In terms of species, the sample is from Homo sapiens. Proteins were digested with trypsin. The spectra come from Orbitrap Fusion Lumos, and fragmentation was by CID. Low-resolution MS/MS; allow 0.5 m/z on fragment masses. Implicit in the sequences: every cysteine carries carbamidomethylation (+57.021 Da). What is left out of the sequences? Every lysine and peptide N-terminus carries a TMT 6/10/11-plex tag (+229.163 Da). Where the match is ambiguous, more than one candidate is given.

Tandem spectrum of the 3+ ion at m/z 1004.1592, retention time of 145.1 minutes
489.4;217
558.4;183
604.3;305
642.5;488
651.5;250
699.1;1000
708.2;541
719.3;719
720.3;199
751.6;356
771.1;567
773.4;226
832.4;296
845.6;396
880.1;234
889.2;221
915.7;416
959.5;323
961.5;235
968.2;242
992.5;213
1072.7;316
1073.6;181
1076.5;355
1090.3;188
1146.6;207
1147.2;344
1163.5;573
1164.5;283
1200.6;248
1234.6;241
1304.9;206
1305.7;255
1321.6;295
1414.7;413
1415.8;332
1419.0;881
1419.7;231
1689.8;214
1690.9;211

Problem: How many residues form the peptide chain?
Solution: A total of 25 residues.

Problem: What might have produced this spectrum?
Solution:
1) QTVSQWLQTLSGMSASDELDDSQVR: 0.99

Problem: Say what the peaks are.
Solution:
* 489.4 = y4+
* 604.3 = y5+
* 719.3 = y6+
* 832.4 = y7+
* 961.5 = y8+
* 1076.5 = y9+
* 1163.5 = y10+
* 1234.6 = y11+
* 1321.6 = y12+
* 558.4 = b3+
* 773.4 = b5+
* 959.5 = b6+
* 1072.7 = b7+
* 1200.6 = b8+
* 651.5 = b9++
* 1414.7 = b10+
* 751.6 = b11++
* 1689.8 = b13+
* 845.6 = b13++
* 889.2 = b14++
* 968.2 = b16++
* 1090.3 = b18++
* 1304.9 = b22++
* 1419.0 = b24++
* 771.1 = b12-H2O++
* 880.1 = b14-H2O++
* 915.7 = b15-H2O++
* 1146.6 = b19++ or y10-NH3+
* 720.3 = y6+ isotope
* 1073.6 = b7+ isotope
* 1164.5 = y10+ isotope
* 1415.8 = b10+ isotope
* 1690.9 = b13+ isotope

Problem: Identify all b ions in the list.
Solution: b3, b5, b6, b7, b8, b9, b10, b11, b13, b14, b16, b18, b22 and b24.